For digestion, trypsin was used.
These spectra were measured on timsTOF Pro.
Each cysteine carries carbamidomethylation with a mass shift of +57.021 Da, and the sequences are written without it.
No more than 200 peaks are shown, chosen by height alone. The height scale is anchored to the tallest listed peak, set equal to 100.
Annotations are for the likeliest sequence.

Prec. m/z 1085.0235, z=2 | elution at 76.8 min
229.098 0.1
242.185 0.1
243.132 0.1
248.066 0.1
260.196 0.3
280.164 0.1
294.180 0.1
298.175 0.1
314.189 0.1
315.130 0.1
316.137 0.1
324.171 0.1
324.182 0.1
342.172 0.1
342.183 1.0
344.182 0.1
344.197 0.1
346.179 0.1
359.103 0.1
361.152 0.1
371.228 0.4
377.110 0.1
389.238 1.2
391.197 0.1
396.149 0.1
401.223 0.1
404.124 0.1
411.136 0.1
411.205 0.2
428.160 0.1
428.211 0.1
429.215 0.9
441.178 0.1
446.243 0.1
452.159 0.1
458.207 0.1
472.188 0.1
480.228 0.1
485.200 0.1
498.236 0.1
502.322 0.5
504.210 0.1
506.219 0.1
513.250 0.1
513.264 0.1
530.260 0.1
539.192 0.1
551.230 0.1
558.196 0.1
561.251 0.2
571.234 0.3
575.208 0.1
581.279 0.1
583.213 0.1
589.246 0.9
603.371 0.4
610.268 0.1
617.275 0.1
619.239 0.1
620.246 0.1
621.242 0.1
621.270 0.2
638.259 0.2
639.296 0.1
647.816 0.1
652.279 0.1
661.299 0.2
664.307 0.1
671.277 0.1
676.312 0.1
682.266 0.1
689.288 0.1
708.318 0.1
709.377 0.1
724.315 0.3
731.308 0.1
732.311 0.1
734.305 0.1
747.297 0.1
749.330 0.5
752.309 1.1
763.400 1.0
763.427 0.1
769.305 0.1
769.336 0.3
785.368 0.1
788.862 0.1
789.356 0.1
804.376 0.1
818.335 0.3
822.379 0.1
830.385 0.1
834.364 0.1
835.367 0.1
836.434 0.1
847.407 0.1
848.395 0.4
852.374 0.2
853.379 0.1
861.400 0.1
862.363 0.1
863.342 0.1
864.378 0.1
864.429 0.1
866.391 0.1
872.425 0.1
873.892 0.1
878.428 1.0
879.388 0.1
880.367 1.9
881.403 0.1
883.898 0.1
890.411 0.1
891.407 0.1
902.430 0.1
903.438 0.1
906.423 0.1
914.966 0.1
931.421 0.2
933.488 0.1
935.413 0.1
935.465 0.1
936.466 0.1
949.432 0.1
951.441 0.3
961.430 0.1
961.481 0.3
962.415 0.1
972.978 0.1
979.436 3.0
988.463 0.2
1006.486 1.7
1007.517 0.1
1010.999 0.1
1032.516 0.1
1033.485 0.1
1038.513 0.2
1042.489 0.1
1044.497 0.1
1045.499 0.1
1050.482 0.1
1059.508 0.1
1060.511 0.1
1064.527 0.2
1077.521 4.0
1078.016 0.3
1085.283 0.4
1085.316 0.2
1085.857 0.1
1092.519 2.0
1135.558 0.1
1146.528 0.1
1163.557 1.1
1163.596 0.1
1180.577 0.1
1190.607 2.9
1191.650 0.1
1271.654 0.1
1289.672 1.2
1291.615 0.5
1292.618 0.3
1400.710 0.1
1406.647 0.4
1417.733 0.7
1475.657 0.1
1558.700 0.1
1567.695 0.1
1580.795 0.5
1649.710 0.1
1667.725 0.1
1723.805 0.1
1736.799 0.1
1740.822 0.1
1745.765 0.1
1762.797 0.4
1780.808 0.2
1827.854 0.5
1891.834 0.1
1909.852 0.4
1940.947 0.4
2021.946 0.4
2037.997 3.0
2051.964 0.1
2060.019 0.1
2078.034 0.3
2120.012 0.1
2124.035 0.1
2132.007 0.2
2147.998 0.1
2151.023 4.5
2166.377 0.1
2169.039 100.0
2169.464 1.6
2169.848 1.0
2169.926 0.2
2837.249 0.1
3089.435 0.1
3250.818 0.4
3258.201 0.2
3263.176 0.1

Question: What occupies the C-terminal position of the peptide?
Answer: K = lysine.

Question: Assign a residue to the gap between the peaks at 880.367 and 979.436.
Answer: Observed 99.069, residue mass 99.068, matched to valine (V).

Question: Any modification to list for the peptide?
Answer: No reportable modification.

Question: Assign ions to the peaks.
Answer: 260.196 [y2 +LK], 389.238 [y3 +E], 502.322 [y4 +I], 603.371 [y5 +T], 763.400 [y6 +C], 878.428 [y7 +D], 1006.486 [y8 +Q], 1077.521 [y9 +A], 1190.607 [y10 +L], 1289.672 [y11 +V], 1417.733 [y12 +Q], 709.377 [y12++], 1580.795 [y13 +Y], 1740.822 [y14 +C], 1827.854 [y15 +S], 1940.947 [y16 +L], 2037.997 [y17 +P], 229.098 [b2 +MP], 342.183 [b3 +L], 429.215 [b4 +S], 589.246 [b5 +C], 752.309 [b6 +Y], 880.367 [b7 +Q], 979.436 [b8 +V], 1092.519 [b9 +L], 1163.557 [b10 +A], 1291.615 [b11 +Q], 1406.647 [b12 +D], 1667.725 [b14 +CT], 1780.808 [b15 +I], 1909.852 [b16 +E], 242.185 [y2-H2O], 371.228 [y3-H2O], 861.400 [y7-NH3], 1059.508 [y9-H2O], 530.260 [y9-H2O++], 1271.654 [y11-H2O], 1400.710 [y12-NH3], 1723.805 [y14-NH3], 324.171 [b3-H2O], 411.205 [b4-H2O], 571.234 [b5-H2O], 734.305 [b6-H2O], 862.363 [b7-H2O], 863.342 [b7-NH3], 961.430 [b8-H2O], 962.415 [b8-NH3], 1146.528 [b10-NH3], 1649.710 [b14-H2O], 1762.797 [b15-H2O], 1891.834 [b16-H2O], 314.189 [a3], 401.223 [a4], 561.251 [a5], 724.315 [a6], 852.374 [a7], 951.441 [a8], 1064.527 [a9], 1135.558 [a10], 2169.039 [parent], 853.379 [a7 M+1], 1060.511 [y9-H2O M+1], 1292.618 [b11 M+1]

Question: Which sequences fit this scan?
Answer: MPLSCYQVLAQDCTIELK
Match confidence: confident
Alternatives: none close

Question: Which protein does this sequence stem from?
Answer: Phosvitin (A0A8K9UXD9, Oncorhynchus mykiss), residues 1416 to 1433; the same sequence is also encoded elsewhere (other genes: 18).

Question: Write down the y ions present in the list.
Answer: y2, y3, y4, y5, y6, y7, y8, y9, y10, y11, y12, y13, y14, y15, y16 and y17.

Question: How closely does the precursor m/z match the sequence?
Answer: A theoretical m/z of 1085.0231 puts the error at +0.4 ppm.